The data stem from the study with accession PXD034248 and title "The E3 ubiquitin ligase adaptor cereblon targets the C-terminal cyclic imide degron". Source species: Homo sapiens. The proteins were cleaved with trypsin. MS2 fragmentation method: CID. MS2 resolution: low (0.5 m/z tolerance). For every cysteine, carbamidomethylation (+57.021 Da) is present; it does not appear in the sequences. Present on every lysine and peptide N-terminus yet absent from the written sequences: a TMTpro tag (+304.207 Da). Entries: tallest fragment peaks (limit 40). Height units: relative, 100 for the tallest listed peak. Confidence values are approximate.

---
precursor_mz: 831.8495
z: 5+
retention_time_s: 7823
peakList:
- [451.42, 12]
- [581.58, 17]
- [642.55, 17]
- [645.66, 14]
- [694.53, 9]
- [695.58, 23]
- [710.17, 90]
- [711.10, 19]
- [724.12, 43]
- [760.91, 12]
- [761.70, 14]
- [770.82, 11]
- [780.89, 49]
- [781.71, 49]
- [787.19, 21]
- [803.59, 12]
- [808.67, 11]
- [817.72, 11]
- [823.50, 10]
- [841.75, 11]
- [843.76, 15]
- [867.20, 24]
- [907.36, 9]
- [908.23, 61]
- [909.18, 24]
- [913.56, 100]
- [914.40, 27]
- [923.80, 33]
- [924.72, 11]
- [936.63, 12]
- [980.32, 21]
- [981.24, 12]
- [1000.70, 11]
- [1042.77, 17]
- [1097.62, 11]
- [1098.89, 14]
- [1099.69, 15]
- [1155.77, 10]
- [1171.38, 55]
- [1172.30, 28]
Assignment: ITFHGEGDQEPGLEPGDIIIVLDQKDHAVFTR
Match confidence: 0.90
Mass error: +4.3 ppm
Source protein: DnaJ homolog subfamily A member 1 (DNAJA1, P31689)
Precursor neutral mass: 4154.211 Da
Order taken from the database: I1-H4, G5-D8, P11-G12, P15-D17, D23-R32
Ion assignments:
  581.58 b8++
  645.66 b9++
  710.17 b10++
  760.91 y10++
  787.19 b12++
  803.59 b4
  817.72 y11++
  843.76 b13++
  867.20 y12++
  908.23 b14++
  913.56 y22+++
  923.80 y13++
  980.32 y14++
  1042.77 b17++
  1155.77 b19++
  1171.38 y18++